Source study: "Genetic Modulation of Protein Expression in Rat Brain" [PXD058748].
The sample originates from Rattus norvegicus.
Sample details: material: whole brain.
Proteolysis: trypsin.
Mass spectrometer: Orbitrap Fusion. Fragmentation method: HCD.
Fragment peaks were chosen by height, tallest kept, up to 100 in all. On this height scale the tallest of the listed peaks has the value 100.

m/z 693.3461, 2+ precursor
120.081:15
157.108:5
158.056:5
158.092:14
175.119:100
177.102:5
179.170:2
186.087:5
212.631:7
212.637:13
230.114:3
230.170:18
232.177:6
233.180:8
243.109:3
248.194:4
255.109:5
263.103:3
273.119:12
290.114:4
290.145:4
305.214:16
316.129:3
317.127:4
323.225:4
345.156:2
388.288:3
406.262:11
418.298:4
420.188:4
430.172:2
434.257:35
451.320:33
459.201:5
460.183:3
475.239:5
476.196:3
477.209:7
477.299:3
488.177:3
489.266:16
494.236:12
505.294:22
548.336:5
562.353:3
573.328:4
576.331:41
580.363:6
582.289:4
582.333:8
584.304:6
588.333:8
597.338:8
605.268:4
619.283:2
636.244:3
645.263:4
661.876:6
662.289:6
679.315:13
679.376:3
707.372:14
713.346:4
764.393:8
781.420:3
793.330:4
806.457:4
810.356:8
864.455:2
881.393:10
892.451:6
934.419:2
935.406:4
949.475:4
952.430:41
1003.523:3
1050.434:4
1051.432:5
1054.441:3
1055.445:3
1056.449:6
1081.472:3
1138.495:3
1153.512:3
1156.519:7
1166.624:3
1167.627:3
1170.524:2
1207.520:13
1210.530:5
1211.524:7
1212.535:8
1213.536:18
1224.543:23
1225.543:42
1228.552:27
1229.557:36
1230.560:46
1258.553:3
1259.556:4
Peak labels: 120.081 -> Imm-F | 157.108 -> y1-H2O | 158.092 -> y1-NH3 | 175.119 -> y1 | 186.087 -> int(GQ) | 243.109 -> int(GQG) | 263.103 -> int(FD) | 273.119 -> y2-NH3 | 290.145 -> y2 | 305.214 -> tag ion | 317.127 -> int(MGQ) | 406.262 -> a1 | 420.188 -> y3-NH3 | 434.257 -> b1 | 477.209 -> y4-NH3 | 477.299 -> a2 | 494.236 -> y4 | 505.294 -> b2 | 548.336 -> a3 | 576.331 -> b3 | 605.268 -> y5-NH3 | 662.289 -> y6-NH3 | 679.315 -> y6 | 679.376 -> a4 | 707.372 -> b4 | 764.393 -> b5 | 793.330 -> y7-NH3 | 810.356 -> y7 | 864.455 -> a6 | 881.393 -> y8 | 892.451 -> b6 | 934.419 -> y9-H2O | 935.406 -> y9-NH3 | 949.475 -> b7 | 952.430 -> y9
Shortlist:
  [TMTpro]-EAAMGQGFDR [99%]
Modified residues: a TMTpro tag on the N-terminus | Precursor error: +3.4 ppm | Cleavages seen: 9 of 9 | Source protein: Carnitine O-palmitoyltransferase 2, mitochondrial (Cpt2, P18886) | Position in protein: 545-554 | Taxon: Rattus norvegicus | Precursor neutral mass: 1384.678 Da